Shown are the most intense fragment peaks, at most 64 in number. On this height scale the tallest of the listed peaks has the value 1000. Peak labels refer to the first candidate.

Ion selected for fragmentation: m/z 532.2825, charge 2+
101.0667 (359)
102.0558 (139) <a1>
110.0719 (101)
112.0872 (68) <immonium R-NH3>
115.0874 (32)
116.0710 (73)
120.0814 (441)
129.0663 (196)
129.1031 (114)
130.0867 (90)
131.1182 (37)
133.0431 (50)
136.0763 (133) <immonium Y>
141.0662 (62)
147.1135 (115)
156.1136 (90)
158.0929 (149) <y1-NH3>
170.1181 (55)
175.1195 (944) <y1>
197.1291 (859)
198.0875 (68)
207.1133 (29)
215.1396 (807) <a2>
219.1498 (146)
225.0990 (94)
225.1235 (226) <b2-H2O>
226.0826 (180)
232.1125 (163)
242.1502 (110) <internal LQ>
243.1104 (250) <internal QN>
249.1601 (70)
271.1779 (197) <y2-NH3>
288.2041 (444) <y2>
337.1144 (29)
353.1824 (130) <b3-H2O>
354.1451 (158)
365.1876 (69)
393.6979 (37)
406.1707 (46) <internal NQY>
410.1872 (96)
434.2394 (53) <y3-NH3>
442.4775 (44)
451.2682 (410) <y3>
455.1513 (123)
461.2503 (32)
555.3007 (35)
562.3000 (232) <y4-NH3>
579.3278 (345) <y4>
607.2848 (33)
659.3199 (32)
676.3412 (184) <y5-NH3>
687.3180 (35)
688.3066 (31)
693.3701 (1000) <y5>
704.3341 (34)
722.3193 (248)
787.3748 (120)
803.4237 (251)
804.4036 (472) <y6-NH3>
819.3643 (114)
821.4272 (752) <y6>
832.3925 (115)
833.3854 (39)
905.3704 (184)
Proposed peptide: ELQNQYLR
ID confidence: 99%
Modifications: none
Share of listed intensity explained: 57%
Bond coverage: 6 of 7

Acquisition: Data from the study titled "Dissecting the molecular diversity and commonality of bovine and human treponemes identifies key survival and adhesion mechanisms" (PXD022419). Experimental condition: material: cell pellet. enzyme=trypsin. The mass spectrometer was Q Exactive.